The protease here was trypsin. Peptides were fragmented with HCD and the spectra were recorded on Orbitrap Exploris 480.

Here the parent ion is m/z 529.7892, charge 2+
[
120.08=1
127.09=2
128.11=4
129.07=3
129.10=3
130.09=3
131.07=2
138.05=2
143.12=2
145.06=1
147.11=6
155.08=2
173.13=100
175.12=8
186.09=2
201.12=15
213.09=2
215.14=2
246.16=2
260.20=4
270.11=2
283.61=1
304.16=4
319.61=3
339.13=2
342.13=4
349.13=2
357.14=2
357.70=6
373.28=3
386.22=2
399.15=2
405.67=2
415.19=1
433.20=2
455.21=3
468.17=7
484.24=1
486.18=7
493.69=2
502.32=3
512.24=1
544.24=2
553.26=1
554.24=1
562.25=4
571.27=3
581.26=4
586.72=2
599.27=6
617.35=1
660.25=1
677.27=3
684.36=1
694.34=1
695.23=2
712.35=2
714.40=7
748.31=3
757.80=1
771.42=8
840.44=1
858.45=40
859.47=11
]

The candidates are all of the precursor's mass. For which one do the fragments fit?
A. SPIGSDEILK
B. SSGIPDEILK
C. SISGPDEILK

Answer: C (SISGPDEILK). Match counts for b and y ions: 5 for A, 7 for B and 11 for C.

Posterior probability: 0.99
Fragment assignments: 127.09 -> GP-28 internal; 129.10 -> y1-18; 130.09 -> y1-17; 145.06 -> SG internal; 147.11 -> y1; 155.08 -> GP internal; 173.13 -> a2; 201.12 -> b2; 213.09 -> PD internal; 260.20 -> y2; 270.11 -> GPD internal; 342.13 -> PDE internal; 357.14 -> SGPD internal; 357.70 -> y6(2+); 373.28 -> y3; 386.22 -> y7(2+); 399.15 -> GPDE internal; 455.21 -> PDEI internal; 502.32 -> y4; 617.35 -> y5; 714.40 -> y6; 771.42 -> y7; 840.44 -> y8-18; 858.45 -> y8